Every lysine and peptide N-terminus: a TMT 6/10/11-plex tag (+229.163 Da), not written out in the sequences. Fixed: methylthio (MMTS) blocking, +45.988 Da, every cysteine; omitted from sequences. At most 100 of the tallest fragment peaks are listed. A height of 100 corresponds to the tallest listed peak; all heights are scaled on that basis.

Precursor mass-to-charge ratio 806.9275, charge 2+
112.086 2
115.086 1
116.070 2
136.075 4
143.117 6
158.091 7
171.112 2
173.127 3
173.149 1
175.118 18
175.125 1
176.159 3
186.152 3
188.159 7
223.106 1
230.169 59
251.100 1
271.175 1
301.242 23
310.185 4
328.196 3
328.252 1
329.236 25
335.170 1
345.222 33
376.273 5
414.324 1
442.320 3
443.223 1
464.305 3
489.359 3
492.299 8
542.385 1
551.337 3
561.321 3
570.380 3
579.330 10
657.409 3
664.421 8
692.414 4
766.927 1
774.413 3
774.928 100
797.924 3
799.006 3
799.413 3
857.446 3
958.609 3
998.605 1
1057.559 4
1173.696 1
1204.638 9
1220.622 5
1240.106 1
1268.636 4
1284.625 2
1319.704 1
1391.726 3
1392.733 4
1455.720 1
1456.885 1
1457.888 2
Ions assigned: {"175.118": "y1 +R", "345.222": "y3 +GL", "774.413": "y8", "1284.625": "y12", "329.236": "b1 +V", "492.299": "b2 +Y", "579.330": "b3 +S", "692.414": "b4 +I", "1268.636": "b10", "158.091": "y1-NH3", "271.175": "y2-NH3", "328.196": "y3-NH3", "443.223": "y4-NH3", "857.446": "y9-CH4SO", "1057.559": "y11-CH4SO", "1220.622": "y12-CH4SO", "561.321": "b3-H2O", "1204.638": "b10-CH4SO", "301.242": "a1", "464.305": "a2", "551.337": "a3", "664.421": "a4", "774.928": "precursor-CH4SO(2+)", "797.924": "precursor-H2O(2+)", "112.086": "imm R-NH3", "136.075": "imm Y", "230.169": "whole tag"}
Possible identities:
- VYSIM(+15.99)GGSIDGLR [0.99]
Modified residues: oxidation on M5; Elemental formula: C67[13C]4H118N17[15N]O22S; Theoretical neutral mass: 1611.8493 Da; Matched intensity: 81%; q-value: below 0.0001; Measured neutral mass: 1611.840 Da; Order not fixed by the main ion series: G6-D10, G11-L12

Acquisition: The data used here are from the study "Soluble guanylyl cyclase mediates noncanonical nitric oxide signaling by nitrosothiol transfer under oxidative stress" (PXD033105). Organisms in this study: Mus musculus and Rattus norvegicus. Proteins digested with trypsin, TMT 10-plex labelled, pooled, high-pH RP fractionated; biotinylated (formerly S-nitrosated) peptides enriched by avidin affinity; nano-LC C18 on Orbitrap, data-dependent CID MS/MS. Proteolytic enzyme: trypsin. Data were collected on Q Exactive HF.